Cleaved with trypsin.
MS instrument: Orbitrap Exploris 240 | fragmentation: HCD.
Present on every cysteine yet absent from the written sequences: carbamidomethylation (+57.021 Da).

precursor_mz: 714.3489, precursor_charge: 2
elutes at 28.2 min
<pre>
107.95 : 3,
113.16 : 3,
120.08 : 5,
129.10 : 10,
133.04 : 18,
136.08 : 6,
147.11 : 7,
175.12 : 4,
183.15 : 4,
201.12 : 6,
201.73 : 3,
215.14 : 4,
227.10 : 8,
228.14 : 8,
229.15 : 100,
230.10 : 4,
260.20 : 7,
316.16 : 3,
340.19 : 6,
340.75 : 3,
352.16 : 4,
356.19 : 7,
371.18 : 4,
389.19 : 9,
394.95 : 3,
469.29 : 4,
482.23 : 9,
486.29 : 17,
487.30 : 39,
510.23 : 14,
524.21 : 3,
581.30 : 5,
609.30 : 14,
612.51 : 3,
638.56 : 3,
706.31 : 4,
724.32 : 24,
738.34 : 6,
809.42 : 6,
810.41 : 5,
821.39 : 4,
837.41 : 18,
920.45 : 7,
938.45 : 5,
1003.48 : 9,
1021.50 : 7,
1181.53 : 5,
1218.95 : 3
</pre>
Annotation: 229.15 [y(2)] | 389.19 [y(3)] | 201.12 [b(2)] | 510.23 [b(5)] | 609.30 [b(6)] | 724.32 [b(7)] | 837.41 [b(8)] | 938.45 [b(9)] | 371.18 [y(3)-H2O] | 706.31 [b(7)-H2O] | 920.45 [b(9)-H2O] | 1021.50 [b(10)-H2O] | 1181.53 [b(11)-H2O] | 482.23 [a(5)] | 581.30 [a(6)] | 809.42 [a(8)] | 215.14 [internal LT] | 352.16 [internal DHV] | 133.04 [immonium C(cam)]
Leading candidate: VTGDHVDLTTCPL
Conf.: secure
Explained intensity: 58%
Neutral mass: 1426.683 Da